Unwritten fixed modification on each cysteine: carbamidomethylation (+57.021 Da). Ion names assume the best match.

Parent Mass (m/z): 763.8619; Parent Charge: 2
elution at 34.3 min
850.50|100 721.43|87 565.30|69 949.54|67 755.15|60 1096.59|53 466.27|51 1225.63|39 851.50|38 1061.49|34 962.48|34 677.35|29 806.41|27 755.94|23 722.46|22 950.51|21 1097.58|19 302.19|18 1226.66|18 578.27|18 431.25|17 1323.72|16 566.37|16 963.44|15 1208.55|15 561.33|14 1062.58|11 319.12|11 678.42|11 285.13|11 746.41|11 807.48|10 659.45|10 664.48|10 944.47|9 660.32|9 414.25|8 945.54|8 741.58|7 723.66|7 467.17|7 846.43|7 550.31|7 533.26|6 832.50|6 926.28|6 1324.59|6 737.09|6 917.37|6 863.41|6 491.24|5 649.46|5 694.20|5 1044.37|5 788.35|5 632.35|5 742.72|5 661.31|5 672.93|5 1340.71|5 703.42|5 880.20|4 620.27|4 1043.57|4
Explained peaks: 319.12 [y3+], 466.27 [y4+], 565.30 [y5+], 664.48 [y6+], 721.43 [y7+], 850.50 [y8+], 949.54 [y9+], 1096.59 [y10+], 1225.63 [y11+], 1340.71 [y12+], 302.19 [b2+], 431.25 [b3+], 578.27 [b4+], 677.35 [b5+], 806.41 [b6+], 863.41 [b7+], 962.48 [b8+], 1061.49 [b9+], 1208.55 [b10+], 1323.72 [b11+], 703.42 [y7-H2O+], 832.50 [y8-H2O+], 285.13 [b2-NH3+], 659.45 [b5-H2O+], 788.35 [b6-H2O+], 944.47 [b8-H2O+], 1043.57 [b9-H2O+], 550.31 [a4+], 649.46 [a5+], 755.15 [precursor-H2O++], 467.17 [y4+ iso1], 566.37 [y5+ iso1], 678.42 [b5+ iso1], 722.46 [y7+ iso1], 807.48 [b6+ iso1], 851.50 [y8+ iso1], 950.51 [y9+ iso1], 963.44 [b8+ iso1], 1062.58 [b9+ iso1], 1097.58 [y10+ iso1], 1226.66 [y11+ iso1], 1324.59 [b11+ iso1]
Interpretation: WDEFVEGVVFDGK
Confidence: 99%
Modifications: none; Elemental formula: C72H99N15O22; Calculated mass: 1525.7089 Da; Share of listed intensity explained: 86%; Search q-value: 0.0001; Precursor neutral mass: 1525.709 Da; Order taken from the database: G12-K13

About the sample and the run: Biological source: Eubacterium limosum. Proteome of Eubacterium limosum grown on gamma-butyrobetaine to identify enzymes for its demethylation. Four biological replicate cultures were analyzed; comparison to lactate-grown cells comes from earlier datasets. Digestion was done with trypsin. Tandem mass spectra were obtained on Orbitrap Fusion. Fragment m/z values are accurate only to about 0.5.